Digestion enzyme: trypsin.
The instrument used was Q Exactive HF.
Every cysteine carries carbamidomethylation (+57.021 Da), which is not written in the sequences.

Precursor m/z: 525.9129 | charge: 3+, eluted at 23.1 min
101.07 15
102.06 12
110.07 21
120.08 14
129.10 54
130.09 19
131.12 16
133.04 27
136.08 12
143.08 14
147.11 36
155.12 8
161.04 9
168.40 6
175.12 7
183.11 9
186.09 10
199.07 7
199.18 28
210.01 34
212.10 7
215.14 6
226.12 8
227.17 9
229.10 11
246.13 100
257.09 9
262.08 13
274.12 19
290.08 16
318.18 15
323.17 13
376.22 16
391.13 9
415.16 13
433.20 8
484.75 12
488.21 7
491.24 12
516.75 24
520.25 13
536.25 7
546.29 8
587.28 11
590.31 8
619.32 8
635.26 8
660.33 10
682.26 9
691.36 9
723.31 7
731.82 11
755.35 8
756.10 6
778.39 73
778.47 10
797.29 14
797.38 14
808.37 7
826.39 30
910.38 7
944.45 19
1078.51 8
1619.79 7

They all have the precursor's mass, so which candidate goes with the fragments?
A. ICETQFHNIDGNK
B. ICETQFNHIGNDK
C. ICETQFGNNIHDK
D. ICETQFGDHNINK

Answer: A
The b and y ion matches total 10 for A, 8 for B, 6 for C and 6 for D.

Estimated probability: 99%
Ion assignments:
| m/z | ion |
|---|---|
| 246.13 | a2 |
| 129.10 | y1-H2O |
| 147.11 | y1 |
| 133.04 | immonium C(cam) |
| 110.07 | immonium H |
| 130.09 | y1-NH3 |
| 274.12 | b2 |
| 944.45 | y8 |
| 318.18 | y3 |
| 101.07 | immonium Q |
| 797.38 | y7 |
| 120.08 | immonium F |
| 102.06 | immonium E |
| 731.82 | y12(2+) |
| 587.28 | y10(2+) |
| 660.33 | y6 |
| 391.13 | internal CET |
| 546.29 | y5 |
| 433.20 | y4 |
| 723.31 | y12-NH3(2+) |
| 488.21 | y12(3+) |